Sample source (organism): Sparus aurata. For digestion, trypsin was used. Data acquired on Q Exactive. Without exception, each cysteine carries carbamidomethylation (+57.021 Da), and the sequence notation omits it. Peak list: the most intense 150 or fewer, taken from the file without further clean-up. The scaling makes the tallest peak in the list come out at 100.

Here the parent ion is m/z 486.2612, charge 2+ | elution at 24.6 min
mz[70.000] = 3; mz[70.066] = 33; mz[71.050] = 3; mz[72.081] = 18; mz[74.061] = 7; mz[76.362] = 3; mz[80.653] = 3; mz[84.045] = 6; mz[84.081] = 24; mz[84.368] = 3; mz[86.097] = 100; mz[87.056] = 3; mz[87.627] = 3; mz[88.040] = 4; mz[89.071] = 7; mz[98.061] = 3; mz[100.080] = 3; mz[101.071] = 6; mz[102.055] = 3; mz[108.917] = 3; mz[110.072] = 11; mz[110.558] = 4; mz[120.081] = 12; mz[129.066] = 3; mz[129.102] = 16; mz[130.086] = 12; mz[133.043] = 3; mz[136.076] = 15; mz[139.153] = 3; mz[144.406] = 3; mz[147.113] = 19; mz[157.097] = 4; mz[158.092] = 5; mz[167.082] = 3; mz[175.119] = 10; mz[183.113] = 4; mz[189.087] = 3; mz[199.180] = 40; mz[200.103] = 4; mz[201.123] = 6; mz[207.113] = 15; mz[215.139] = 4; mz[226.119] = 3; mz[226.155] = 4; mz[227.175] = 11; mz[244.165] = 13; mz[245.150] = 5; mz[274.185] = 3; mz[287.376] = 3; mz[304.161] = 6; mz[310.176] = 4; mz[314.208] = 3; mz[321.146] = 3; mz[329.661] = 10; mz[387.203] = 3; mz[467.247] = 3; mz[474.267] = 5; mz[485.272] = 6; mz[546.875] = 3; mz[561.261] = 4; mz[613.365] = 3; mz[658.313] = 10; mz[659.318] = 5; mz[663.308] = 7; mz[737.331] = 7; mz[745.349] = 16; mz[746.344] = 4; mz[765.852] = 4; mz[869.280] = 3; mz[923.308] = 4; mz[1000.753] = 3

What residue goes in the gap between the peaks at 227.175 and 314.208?
Gap 87.033: serine (S), residue mass 87.032.

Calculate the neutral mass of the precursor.
Applying (m/z − 1.00728) × 2 yields 970.508 Da.

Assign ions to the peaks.
- y1, 175.119
- y2, 304.161
- y4, 561.261
- y5, 658.313
- y5++, 329.661
- y6, 745.349
- b2, 227.175
- b3, 314.208
- y1-NH3, 158.092
- y5-NH3++, 321.146
- a2, 199.180
- internal IS-H2O, 183.113
- internal IS, 201.123
- internal PQ, 226.119
- imm P, 70.066
- imm E-H2O, 84.045
- imm L/I, 86.097
- imm Q, 101.071
- imm E, 102.055
- y5 isotope, 659.318

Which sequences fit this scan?
LISPQEER
Certainty: 95%